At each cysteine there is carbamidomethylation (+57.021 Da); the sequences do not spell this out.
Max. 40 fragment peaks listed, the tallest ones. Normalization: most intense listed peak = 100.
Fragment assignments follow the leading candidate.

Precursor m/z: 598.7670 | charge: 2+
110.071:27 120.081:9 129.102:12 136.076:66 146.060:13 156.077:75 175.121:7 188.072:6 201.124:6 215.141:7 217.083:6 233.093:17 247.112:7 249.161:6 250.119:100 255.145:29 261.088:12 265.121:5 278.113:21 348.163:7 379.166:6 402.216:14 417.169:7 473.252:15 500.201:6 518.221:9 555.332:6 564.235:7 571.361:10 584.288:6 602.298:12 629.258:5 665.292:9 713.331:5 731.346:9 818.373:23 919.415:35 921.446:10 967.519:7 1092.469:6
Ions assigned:
ion	m/z
y1 +H	156.077
y2 +V	255.145
y3 +F	402.216
y4 +A	473.252
y5 +E	602.298
y6 +E	731.346
y7 +S	818.373
y8 +T	919.415
b2 +NY	278.113
b3 +T	379.166
y5-H2O	584.288
y6-H2O	713.331
b2-NH3	261.088
a2	250.119
internal SE	217.083
internal YT	265.121
imm. H	110.071
imm. F	120.081
imm. Y	136.076
Peptide: NYTSEEAFVH - firm, 99%
Mass error: +4.1 ppm
Matched intensity: 74%
Backbone bonds with an ion: 8 of 9
Termini: one end was not made by the enzyme

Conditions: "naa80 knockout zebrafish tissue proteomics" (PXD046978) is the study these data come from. The sample was prepared from Danio rerio. The sample: material: gut; genotype: wild type. Digested with trypsin. MS2 spectra: HCD, acquired on Orbitrap Exploris 480.